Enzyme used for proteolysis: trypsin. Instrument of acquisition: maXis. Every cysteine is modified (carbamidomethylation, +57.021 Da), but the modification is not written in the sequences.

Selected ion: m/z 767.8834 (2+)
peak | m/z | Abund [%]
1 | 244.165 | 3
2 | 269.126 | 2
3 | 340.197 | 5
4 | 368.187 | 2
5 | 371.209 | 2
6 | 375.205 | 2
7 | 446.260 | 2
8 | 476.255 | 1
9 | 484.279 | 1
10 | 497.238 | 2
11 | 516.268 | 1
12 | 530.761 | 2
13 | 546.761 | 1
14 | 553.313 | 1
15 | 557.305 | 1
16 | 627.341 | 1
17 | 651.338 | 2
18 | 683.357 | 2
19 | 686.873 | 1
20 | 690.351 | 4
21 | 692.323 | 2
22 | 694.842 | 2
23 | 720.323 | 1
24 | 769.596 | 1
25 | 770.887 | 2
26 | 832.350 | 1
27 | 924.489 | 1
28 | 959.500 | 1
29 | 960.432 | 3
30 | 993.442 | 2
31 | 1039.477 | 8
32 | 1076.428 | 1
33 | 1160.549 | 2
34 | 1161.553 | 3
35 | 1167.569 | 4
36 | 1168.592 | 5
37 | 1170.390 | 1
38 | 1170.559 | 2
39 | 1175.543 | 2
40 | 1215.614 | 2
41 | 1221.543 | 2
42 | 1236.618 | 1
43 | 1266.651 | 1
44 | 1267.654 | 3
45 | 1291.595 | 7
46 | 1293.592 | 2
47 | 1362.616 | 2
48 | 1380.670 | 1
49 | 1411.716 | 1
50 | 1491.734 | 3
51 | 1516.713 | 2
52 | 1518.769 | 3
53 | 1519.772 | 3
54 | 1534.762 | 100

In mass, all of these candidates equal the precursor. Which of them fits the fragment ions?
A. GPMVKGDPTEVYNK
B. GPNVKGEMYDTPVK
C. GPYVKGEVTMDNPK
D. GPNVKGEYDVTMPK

Choose D, GPNVKGEYDVTMPK.

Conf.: almost certain, 99%
Fragment annotation: 244.165 = y2, 269.126 = b3, 340.197 = a4, 368.187 = b4, 375.205 = y3, 476.255 = y4, 553.313 = b6, 557.305 = y5-H2O, 690.351 = y6, 694.842 = b13^2, 960.432 = b9, 1039.477 = y9, 1160.549 = b11, 1161.553 = b11 isotope, 1167.569 = y10, 1266.651 = y11, 1291.595 = b12, 1380.670 = y12, 1534.762 = precursor